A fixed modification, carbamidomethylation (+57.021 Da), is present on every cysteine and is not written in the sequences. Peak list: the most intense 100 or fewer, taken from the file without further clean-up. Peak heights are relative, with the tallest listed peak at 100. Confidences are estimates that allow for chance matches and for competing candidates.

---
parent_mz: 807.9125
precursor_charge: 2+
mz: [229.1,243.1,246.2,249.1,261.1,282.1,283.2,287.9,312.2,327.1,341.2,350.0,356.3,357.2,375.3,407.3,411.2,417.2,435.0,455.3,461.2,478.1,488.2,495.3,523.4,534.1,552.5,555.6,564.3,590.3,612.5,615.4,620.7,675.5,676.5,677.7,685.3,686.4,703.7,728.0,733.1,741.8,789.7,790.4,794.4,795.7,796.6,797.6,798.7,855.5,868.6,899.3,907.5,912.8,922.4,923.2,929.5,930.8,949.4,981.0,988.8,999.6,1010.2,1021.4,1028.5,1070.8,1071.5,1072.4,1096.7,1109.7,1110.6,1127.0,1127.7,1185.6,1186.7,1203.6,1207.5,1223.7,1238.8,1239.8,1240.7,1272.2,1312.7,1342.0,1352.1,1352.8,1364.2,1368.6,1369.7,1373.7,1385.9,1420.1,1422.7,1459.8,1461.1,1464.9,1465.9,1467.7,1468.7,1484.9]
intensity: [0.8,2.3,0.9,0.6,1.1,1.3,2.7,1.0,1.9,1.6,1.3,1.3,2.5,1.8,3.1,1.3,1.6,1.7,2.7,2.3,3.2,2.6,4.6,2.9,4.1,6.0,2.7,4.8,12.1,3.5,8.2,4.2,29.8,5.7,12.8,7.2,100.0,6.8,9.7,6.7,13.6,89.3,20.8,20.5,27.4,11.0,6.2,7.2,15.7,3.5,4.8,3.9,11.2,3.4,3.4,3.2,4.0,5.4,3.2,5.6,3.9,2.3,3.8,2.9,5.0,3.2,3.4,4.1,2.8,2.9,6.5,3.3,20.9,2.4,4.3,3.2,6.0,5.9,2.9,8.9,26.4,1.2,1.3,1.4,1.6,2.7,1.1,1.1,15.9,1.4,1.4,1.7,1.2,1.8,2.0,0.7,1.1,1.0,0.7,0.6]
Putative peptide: QLR(+10.01)PYEACVIELN [99%]
Modified residues: a heavy SILAC label on R3
Molecular formula: C64[13C]6H113N15[15N]4O22S
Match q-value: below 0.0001
Observed mass: 1613.810 Da
Order not fixed by the main ion series: Q1-E6
Ion assignments: y3 at 375.3, b9^2 at 564.3, b11-H2O^2 at 676.5, b11^2 at 685.3, b12-H2O^2 at 733.1, b12^2 at 741.8, b6 at 797.6, parent-H2O^2 at 798.7, b7 at 868.6, y8-H2O at 929.5, b8 at 1028.5, b9-H2O at 1109.7, b9 at 1127.7, b10-NH3 at 1223.7, b10 at 1240.7, b11-NH3 at 1352.8, b11 at 1369.7, b12-H2O at 1464.9

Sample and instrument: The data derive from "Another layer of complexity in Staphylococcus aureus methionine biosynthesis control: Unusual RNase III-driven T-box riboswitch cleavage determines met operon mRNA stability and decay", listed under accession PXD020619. The sample comes from Staphylococcus aureus subsp. aureus str. Newman. Sample details: strain: Newman; material: cells; medium: chemically defined medium without methionine; treatment: methionine addition after methionine deprivation; dose: 10 mM methionine. Enzyme used for proteolysis: trypsin. Expect fragment mass errors of up to 0.5 m/z.